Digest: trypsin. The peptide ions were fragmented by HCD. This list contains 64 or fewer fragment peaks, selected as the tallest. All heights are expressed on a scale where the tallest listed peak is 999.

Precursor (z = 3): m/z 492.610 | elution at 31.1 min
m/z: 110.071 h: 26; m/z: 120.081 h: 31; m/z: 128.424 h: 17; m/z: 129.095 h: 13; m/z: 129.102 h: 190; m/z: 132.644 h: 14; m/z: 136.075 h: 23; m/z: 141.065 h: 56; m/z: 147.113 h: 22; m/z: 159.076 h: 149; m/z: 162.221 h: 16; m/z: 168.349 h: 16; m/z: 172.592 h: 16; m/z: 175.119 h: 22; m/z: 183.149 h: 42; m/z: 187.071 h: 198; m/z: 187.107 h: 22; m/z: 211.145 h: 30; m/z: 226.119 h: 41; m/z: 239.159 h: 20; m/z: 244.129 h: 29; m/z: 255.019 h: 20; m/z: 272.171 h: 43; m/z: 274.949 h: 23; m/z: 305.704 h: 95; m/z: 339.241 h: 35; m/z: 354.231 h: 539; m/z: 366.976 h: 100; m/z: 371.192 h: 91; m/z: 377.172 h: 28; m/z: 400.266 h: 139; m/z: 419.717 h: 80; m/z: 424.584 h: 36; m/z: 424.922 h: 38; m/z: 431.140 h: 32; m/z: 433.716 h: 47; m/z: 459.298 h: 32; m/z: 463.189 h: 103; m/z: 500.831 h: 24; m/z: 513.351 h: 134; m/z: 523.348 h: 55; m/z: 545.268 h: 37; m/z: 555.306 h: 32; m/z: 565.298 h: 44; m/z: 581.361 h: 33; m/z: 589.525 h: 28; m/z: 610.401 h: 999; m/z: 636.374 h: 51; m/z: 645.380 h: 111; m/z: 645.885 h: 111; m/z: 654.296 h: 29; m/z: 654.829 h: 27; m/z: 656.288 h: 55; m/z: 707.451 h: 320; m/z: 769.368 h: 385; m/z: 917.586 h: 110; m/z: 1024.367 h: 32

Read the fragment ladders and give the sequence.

Neutral precursor mass: 1474.808 Da, from m/z 492.610 at charge 3+.

y series, read from the C-terminus, starting from water plus a proton (19.018):
y1 175.119: +156.101 = R
y2 272.171: +97.052 = P
y3 400.266: +128.095 = K
y4 513.351: +113.085 = L/I
y5 610.401: +97.050 = P
y6 707.451: +97.050 = P
y8 917.586: +210.135 = a gap (could be L/I + P, in either order)
The last y ion falls 558.23 short of MH+, which corresponds to an unresolved gap

b ladder as read from the N-terminus, with a proton (1.007) as the base:
b? 187.071: +186.064 = a gap (could be W, or A + D, or E + G, in either order)
b? 431.140: +244.069 = a gap (could be D + E, or M(+15.99) + P, in either order)
b? 656.288: +225.148 = a gap (could be K + P, in either order)
b? 769.368: +113.080 = L/I

b 431.140 plus y 917.586 differs from the neutral mass plus two protons by 128.10 = K
b 656.288 plus y 917.586 differs from the neutral mass plus two protons by 97.05 = P

These singly charged ions give only part of the sequence: [186.064 Da][244.069 Da]KPLPPLKPR. Read L as L or I.

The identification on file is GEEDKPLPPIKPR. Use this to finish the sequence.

GE accounts for the 186.064 gap (calc. 186.064).
ED accounts for the 244.069 gap (calc. 244.070).
Whole peptide: calculated 1474.814 Da, measured 1474.808.

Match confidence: confident, 99%
Ions assigned:
159.076	a2
175.119	y1
183.149	int PL-CO
187.071	b2
211.145	int PL
244.129	int DK
272.171	y2
305.704	y5²⁺
339.241	int KPL
354.231	y6²⁺
400.266	y3
431.140	b4
433.716	b8²⁺
459.298	y8²⁺
513.351	y4
523.348	y9²⁺
610.401	y5
636.374	y11-H2O²⁺
645.380	y11²⁺
645.885	y11²⁺+i
656.288	b6
707.451	y6
769.368	b7
917.586	y8